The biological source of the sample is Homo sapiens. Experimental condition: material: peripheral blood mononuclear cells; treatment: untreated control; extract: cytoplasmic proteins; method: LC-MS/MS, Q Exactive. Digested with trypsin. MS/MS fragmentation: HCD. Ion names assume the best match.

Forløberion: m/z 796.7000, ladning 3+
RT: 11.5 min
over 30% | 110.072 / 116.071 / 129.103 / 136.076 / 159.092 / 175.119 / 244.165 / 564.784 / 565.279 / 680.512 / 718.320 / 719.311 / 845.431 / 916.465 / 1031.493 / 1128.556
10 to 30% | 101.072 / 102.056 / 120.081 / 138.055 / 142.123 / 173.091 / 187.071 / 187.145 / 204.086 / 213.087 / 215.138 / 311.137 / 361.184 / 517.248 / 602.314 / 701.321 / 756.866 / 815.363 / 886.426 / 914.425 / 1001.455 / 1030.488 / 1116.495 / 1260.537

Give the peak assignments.
244.165  y2 +PK
602.314  y5 +EQT
845.431  y8 +GSV
916.465  y9 +A
1031.493  y10 +N[+0.9840]
1128.556  y11 +P
564.784  y11^2
701.321  b6
815.363  b7 +N
914.425  b8 +V
1001.455  b9 +S
1116.495  b10 +D
1260.537  b12 +GS
129.103  y1-H2O
101.072  immonium Q
102.056  immonium E

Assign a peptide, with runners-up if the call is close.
{"ANRTEENVSDGSPN[+0.9840]AGSVEQTPK": "99%"}

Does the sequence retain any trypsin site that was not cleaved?
Missed cleavages: 1; C-terminal to R3.